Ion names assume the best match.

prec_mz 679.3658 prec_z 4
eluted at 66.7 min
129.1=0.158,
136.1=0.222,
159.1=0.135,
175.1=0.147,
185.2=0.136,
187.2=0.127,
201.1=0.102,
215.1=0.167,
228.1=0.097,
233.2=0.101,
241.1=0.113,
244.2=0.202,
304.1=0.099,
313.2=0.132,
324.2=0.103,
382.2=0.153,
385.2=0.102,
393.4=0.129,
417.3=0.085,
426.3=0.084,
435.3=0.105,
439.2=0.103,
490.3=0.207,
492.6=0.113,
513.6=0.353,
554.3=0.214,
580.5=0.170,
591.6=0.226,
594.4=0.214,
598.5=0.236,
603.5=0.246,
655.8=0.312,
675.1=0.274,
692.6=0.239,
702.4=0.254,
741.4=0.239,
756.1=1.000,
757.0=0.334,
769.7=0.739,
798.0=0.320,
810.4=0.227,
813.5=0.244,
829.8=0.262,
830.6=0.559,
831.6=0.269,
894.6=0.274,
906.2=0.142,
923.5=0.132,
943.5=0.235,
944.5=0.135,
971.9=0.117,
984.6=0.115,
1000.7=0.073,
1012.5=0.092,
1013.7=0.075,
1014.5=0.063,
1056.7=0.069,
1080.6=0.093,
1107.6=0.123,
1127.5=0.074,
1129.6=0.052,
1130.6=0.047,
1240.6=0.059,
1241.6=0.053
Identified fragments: 175.1 y1, 324.2 b3, 439.2 b4, 490.3 y4, 591.6 b16+++, 603.5 y5, 655.8 y11++, 675.1 parent-H2O++++, 702.4 y6, 756.1 y13++, 798.0 y21+++, 813.5 y7-NH3, 830.6 y7, 831.6 y7 isotope, 906.2 y16++, 943.5 y8 or b17++, 1056.7 b19++, 1080.6 y9, 1129.6 y20-H2O++
Top candidate: (-17.03)-QLVDAHKENSVSITEHLQVITTLR
Match confidence: almost certain
Mods: cyclisation to pyroglutamate on the N-terminus
Calculated monoisotopic mass: 2713.4399 Da
Intensity explained: 40%
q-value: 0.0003
From protein: Ankycorbin (Rai14, Q9EP71)
Position in protein: 717-740
Observed mass: 2713.434 Da
Order not fixed by the main ion series: Q1-V3, A5-E8, N9-V11, S12-I13, T14-E15, T21-L23

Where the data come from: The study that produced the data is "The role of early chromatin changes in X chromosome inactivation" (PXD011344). Sample from Mus musculus. Sample conditions: strain: TX1072 female embryonic stem cell line or derived clone; material: embryonic stem cell nuclear extract; extract: anti-FLAG immunoprecipitation, on-bead digest. The sample was digested using trypsin. Spectra from Orbitrap Fusion, fragmentation method HCD. Expect fragment mass errors of up to 0.5 m/z.